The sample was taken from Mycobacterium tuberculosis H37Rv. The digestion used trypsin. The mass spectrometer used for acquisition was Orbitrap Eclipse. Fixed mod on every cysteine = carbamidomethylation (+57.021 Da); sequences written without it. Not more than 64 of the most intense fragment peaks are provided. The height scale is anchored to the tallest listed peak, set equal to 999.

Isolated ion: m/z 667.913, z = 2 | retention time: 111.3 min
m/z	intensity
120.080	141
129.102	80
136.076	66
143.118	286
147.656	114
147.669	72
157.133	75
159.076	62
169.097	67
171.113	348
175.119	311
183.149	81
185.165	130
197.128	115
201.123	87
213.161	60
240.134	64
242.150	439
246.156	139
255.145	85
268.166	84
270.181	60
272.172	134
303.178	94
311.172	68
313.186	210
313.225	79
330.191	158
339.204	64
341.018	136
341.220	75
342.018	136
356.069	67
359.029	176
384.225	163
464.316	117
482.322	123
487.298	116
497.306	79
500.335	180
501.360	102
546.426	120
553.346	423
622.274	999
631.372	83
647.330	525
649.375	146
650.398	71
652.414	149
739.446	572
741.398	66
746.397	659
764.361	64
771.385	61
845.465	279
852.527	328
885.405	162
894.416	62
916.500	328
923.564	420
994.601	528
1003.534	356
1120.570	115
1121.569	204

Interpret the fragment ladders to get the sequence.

Taking the precursor at m/z 667.913 with its charge of 2+, we get a neutral mass of 1333.811 Da.

y ions in order from the C-terminus, measured from water plus a proton (19.018):
y1 175.119: +156.101 = R
y2 272.172: +97.053 = P
y? 553.346: +281.174 = a gap, not read here
y? 652.414: +99.068 = V
y? 739.446: +87.032 = S
y? 852.527: +113.081 = L/I
y? 923.564: +71.037 = A
y? 994.601: +71.037 = A
From the final y ion to the full peptide (MH+): 340.22 = a gap, not read here

Start at 1.007 (a proton) and follow the b series from the N-terminus:
b2 171.113: +170.106 = tentatively A + V, or G + L/I, order unknown
b3 242.150: +71.037 = A
b4 341.220: +99.070 = V

These steps get as far as [gap 170.106]AVAALSV[gap 281.174]PR, leaving the gaps open. L = Leu or Ile.

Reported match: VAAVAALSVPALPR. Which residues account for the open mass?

VA accounts for the 170.106 gap (calc. 170.106).
PAL accounts for the 281.174 gap (calc. 281.174).
Total: 1333.808 Da calculated, 1333.811 Da from the precursor.

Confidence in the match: 99%
Peak annotations:
175.119 y1
272.172 y2
553.346 y5
652.414 y6
739.446 y7
852.527 y8
923.564 y9
994.601 y10
171.113 b2
242.150 b3
341.220 b4
255.145 y2-NH3
143.118 a2
313.225 a4
268.166 internal-VPA
313.186 internal-AAVA